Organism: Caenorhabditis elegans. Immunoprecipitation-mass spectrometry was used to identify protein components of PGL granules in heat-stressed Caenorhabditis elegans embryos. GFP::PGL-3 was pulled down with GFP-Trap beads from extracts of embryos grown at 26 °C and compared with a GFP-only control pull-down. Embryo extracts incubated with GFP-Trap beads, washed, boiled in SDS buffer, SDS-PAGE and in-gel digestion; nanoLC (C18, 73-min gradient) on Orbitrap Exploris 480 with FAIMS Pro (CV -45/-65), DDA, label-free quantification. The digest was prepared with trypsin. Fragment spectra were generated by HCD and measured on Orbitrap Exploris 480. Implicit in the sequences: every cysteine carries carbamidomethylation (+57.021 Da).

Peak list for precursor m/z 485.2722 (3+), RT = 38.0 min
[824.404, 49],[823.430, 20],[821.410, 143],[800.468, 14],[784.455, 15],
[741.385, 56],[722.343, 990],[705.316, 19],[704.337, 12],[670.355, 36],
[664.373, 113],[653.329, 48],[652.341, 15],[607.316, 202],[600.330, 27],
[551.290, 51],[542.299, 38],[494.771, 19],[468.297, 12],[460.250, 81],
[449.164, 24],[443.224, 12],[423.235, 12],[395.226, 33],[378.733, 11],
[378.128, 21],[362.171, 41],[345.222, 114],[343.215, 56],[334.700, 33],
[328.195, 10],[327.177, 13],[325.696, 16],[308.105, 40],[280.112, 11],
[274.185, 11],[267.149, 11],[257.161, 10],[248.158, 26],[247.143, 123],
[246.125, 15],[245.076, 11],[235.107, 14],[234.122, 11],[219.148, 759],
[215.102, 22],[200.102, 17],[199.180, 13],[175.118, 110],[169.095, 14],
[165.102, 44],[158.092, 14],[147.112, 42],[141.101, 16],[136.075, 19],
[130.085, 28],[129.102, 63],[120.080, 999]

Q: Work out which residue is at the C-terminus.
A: Lysine, symbol K.

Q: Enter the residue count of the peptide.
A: Number of residues: 12.

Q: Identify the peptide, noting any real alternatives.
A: KKVDELAQFFTK
Reliability: confident

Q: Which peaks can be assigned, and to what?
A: 147.112 [y1], 248.158 [y2], 395.226 [y3], 542.299 [y4], 670.355 [y5], 741.385 [y6], 129.102 [b2++], 600.330 [b5], 784.455 [b7], 130.085 [y1-NH3], 652.341 [y5-H2O], 653.329 [y5-NH3], 460.250 [internal LAQF], 120.080 [imm. F]